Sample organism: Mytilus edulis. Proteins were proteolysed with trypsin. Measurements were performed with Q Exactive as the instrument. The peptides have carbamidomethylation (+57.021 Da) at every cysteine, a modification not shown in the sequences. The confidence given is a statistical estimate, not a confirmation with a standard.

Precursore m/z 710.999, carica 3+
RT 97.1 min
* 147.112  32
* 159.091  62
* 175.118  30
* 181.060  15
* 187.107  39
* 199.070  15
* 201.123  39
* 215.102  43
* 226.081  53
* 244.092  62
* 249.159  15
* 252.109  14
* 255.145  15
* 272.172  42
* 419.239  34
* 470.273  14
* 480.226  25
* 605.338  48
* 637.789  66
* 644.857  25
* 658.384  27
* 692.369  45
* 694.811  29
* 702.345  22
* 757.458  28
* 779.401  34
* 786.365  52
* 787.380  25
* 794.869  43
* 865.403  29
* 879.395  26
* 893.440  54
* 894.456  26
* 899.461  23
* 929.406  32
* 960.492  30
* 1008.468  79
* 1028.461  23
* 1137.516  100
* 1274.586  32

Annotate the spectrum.
imm W at 159.091, y1 at 175.118, int. SV at 187.107, int. SL at 201.123, b2-H2O at 226.081, b2 at 244.092, int. NH at 252.109, y2-NH3 at 255.145, y2 at 272.172, y3 at 419.239, y5 at 605.338, y11++ at 637.789, y6 at 692.369, y12++ at 694.811, y7 at 779.401, y14++ at 794.869, y15-NH3++ at 879.395, y8 at 893.440, y9 at 1008.468, y10 at 1137.516

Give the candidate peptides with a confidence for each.
1) ENLWSLNHEDNSSSVFPR	0.99

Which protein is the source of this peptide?
ABCC1 (MEDL_68229, A0A8S3VJK1), residues 237 to 254; number of other genes with the same peptide: 1.

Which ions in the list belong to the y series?
y1, y2, y3, y5, y6, y7, y8, y9, y10, y11, y12 and y14.

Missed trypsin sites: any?
Missed cleavages: none.

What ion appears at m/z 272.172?
m/z 272.172 is due to y2, that is, the last 2 residues (PR), charge 1+.